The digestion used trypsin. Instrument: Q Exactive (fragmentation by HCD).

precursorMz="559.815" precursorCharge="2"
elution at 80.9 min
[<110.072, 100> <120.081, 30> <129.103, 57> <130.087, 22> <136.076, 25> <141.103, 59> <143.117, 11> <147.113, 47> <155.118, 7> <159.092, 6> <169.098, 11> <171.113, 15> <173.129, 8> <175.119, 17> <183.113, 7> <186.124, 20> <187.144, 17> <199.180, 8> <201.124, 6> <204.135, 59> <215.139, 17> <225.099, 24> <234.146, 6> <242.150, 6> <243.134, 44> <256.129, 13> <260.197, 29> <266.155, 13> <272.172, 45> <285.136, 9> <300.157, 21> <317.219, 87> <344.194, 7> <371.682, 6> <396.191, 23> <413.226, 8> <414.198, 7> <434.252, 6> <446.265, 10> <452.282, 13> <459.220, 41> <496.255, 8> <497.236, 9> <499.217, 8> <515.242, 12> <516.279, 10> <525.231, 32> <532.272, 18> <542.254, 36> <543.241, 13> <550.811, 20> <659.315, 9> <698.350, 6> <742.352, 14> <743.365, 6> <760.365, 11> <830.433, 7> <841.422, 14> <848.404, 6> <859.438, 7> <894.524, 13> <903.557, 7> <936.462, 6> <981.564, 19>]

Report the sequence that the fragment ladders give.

Precursor neutral mass is 1117.615 Da (m/z 559.815, charge state 2+).

y-ion ladder, read starting at the C-terminus, from H2O plus a proton (19.018):
y1 147.113: +128.095 = K
y2 260.197: +113.084 = L/I
y? 894.524: +634.327 = unidentified residues
y? 981.564: +87.040 = S
The last y ion falls 137.06 short of MH+, which corresponds to H

For the b series, read from the N-terminus and start from a proton (1.007):
b2 225.099: +224.092 = a gap that could be H + S
b? 496.255: +271.156 = unidentified residues
b? 659.315: +163.060 = Y
b? 760.365: +101.050 = T
b? 859.438: +99.073 = V
From the last b ion to the whole peptide (MH+, less water): 241.17 = a gap that could be K + L/I

So far the sequence reads HS[gap 271.156]YTVLK, with masses in place of the unread parts. Leu and Ile weigh the same, so both are written L.

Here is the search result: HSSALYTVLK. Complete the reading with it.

SAL accounts for the 271.156 gap (calc. 271.153).
Whole peptide: calculated 1117.613 Da, measured 1117.615.

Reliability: very high
Fragment assignments:
110.072	H immonium
129.103	y1-18
130.087	y1-17
136.076	Y immonium
147.113	y1
225.099	b2
260.197	y2
371.682	b7-18^2
496.255	b5
550.811	precursor-18^2
659.315	b6
742.352	b7-18
760.365	b7
841.422	b8-18
859.438	b8
894.524	y8
981.564	y9